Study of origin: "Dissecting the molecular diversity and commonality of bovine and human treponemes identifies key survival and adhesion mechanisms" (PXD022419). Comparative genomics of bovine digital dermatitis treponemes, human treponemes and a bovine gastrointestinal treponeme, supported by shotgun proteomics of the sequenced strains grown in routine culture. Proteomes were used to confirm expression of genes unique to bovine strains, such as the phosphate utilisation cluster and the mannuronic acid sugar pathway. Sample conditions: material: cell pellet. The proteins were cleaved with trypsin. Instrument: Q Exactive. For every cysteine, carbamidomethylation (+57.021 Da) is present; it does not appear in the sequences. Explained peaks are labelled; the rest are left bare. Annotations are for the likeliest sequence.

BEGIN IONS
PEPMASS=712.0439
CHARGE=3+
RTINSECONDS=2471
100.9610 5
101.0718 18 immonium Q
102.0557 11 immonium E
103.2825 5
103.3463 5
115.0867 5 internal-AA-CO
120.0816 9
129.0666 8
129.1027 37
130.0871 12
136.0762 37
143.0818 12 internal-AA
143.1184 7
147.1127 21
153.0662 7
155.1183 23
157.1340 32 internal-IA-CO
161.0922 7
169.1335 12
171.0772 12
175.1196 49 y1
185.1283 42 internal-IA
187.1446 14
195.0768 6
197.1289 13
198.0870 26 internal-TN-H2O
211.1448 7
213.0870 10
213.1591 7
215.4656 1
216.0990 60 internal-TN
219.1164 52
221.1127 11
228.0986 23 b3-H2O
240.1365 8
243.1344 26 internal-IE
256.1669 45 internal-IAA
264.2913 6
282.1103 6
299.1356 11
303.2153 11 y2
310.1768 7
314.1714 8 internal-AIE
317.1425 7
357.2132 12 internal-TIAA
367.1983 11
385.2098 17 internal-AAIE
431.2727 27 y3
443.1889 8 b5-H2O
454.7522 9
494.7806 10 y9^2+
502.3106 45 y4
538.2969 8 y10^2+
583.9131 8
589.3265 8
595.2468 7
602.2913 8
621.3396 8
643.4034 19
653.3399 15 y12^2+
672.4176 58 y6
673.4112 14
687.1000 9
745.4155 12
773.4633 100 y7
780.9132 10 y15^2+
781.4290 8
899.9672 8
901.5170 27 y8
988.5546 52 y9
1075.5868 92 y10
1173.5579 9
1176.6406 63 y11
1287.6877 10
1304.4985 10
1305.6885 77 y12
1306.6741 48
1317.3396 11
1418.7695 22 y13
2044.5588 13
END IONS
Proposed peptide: GSTNTIAAIETSSQTGLAQKR
Probability correct: 0.99
Alternative assignments: -
Modifications: none
Matched intensity: 62%
Backbone bonds with an ion: 13 of 20
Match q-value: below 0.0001
Observed mass: 2133.110 Da
Stretches of unproven order: G1-I6, G16-L17